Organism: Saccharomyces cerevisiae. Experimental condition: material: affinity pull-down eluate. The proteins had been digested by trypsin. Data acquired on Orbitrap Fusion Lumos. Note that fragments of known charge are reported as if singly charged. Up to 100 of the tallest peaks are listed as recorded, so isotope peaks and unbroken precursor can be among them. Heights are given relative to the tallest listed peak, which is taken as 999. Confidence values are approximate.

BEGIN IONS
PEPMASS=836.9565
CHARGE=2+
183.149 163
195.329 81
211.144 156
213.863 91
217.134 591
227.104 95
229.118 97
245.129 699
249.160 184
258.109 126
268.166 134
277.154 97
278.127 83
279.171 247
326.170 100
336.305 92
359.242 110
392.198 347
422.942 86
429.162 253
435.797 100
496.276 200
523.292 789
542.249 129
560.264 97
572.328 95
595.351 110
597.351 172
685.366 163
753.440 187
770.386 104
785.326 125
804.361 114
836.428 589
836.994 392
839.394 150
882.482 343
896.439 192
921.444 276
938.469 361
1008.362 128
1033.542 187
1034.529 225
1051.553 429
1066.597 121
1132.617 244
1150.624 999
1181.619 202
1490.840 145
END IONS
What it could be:
1. QHAGSLSSAVLVPFFL: good
Formula: C79H121N19O21; Monoisotopic mass: 1671.8984 Da; Precursor mass error: +0.0 ppm; Matched intensity: 38%; Precursor neutral mass: 1671.898 Da; Termini: one end was not made by the enzyme; Order not fixed by the main ion series: Q1-A9, P13-F14, F15-L16
Ion assignments:
y2 279.171
int(PFF) 392.198
y4 523.292
b9 839.394
b10-NH3 921.444
b10 938.469
b11-H2O 1033.542
b11-NH3 1034.529
b11 1051.553
b12-H2O 1132.617
b12 1150.624